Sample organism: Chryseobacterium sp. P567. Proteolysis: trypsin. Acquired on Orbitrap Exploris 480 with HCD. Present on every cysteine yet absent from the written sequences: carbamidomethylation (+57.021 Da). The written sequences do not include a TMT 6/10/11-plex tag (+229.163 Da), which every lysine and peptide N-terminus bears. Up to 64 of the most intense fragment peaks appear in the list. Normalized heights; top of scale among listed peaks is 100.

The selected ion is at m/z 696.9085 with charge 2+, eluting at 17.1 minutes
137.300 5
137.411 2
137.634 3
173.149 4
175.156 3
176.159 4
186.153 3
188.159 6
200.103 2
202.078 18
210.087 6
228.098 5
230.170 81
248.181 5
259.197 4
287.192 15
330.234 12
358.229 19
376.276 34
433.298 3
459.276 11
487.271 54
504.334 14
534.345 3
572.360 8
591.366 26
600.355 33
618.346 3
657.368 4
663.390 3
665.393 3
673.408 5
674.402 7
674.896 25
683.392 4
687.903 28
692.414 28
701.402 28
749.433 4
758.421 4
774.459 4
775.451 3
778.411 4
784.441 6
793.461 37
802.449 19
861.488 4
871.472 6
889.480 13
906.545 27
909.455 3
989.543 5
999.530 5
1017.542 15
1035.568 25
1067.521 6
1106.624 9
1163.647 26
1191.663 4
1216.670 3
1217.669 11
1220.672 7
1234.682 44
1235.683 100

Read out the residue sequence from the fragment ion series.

The precursor is at m/z 696.9085, its charge is 2+, and its neutral mass is 1391.802 Da.

y series, read from the C-terminus, starting from water plus a proton (19.018):
y1 376.276: +357.258 = K(+229.16)
y2 504.334: +128.058 = Q
y3 591.366: +87.032 = S
y4 692.414: +101.048 = T
y5 793.461: +101.047 = T
y6 906.545: +113.084 = L/I
y8 1106.624: +200.079 = a gap (could be A + E, in either order)
From the final y ion to the whole peptide (MH+): 286.19 = G with the terminal +229.16

b series, N-terminal residue first, counted from a proton (1.007):
b1 287.192: +286.185 = G with the terminal +229.16
b2 358.229: +71.037 = A
b3 487.271: +129.042 = E
b4 600.355: +113.084 = L/I
b5 701.402: +101.047 = T
b6 802.449: +101.047 = T
b7 889.480: +87.031 = S
b8 1017.542: +128.062 = Q
Going from the last b ion to the whole peptide (MH+ minus water): 357.26 = K(+229.16)

For the matched peptide, GAELTTSQK, the calculated mass is 1391.803 Da. Note that the steps do not separate L from I.

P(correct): 99%
Fragment matches: 230.170 (whole tag), 259.197 (a1), 287.192 (b1), 330.234 (a2), 358.229 (b2), 376.276 (y1), 459.276 (a3), 487.271 (b3), 504.334 (y2), 572.360 (a4), 591.366 (y3), 600.355 (b4), 673.408 (a5), 674.402 (y4-H2O), 683.392 (b5-H2O), 687.903 (p-H2O++), 692.414 (y4), 701.402 (b5), 774.459 (a6), 775.451 (y5-H2O), 784.441 (b6-H2O), 793.461 (y5), 802.449 (b6), 861.488 (a7), 871.472 (b7-H2O), 889.480 (b7), 906.545 (y6), 989.543 (a8), 999.530 (b8-H2O), 1017.542 (b8), 1106.624 (y8)